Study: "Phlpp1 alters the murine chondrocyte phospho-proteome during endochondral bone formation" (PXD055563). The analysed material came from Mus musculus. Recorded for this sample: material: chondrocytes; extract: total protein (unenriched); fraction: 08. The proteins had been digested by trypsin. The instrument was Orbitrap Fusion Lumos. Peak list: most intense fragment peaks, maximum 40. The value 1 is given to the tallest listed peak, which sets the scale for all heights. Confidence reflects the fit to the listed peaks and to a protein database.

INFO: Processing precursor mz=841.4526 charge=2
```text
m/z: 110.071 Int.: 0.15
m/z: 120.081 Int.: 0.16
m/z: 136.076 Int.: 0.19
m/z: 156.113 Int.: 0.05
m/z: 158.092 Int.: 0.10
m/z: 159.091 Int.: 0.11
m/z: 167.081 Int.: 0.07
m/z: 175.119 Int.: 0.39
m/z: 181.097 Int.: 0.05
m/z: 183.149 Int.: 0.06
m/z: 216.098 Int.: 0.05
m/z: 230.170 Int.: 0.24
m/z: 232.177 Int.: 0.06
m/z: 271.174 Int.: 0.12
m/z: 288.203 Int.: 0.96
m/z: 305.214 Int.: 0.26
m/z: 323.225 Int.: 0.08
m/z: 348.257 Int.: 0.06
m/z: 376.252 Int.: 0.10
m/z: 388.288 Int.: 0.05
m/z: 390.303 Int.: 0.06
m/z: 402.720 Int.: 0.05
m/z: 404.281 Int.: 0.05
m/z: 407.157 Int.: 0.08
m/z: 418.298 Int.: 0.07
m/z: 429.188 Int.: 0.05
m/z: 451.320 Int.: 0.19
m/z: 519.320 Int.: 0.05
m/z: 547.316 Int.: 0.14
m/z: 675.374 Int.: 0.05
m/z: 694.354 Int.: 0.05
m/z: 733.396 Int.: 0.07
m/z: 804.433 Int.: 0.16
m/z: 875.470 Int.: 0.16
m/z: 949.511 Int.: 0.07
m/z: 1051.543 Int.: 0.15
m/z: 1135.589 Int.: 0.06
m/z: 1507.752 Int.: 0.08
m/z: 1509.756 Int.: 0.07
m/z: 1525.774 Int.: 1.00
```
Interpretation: [TMTpro]-AGNWAAIYQDIR 99%
Modified residues: a TMTpro tag on the N-terminus
Molecular formula: C70[13C]7H117N19[15N]2O21
Share of listed intensity explained: 53%
Backbone bonds with an ion: 8 of 11
From protein: Tyrosine-protein phosphatase non-receptor type 1 (Ptpn1, P35821)
Residues: 13-24
Protein's organism: Mus musculus
Order not shown by the fragments: G2-N3, Y8-D10
Fragment matches: 288.20 (y2), 175.12 (y1), 305.21 (intact tag), 136.08 (imm Y), 804.43 (b5), 875.47 (b6), 547.32 (b3), 271.17 (y2-NH3), 159.09 (imm W), 376.25 (b1), 158.09 (y1-NH3), 407.16 (int(YQD)), 733.40 (b4), 949.51 (y8), 348.26 (a1), 1135.59 (y9), 519.32 (a3), 694.35 (y5), 429.19 (int(GNWA))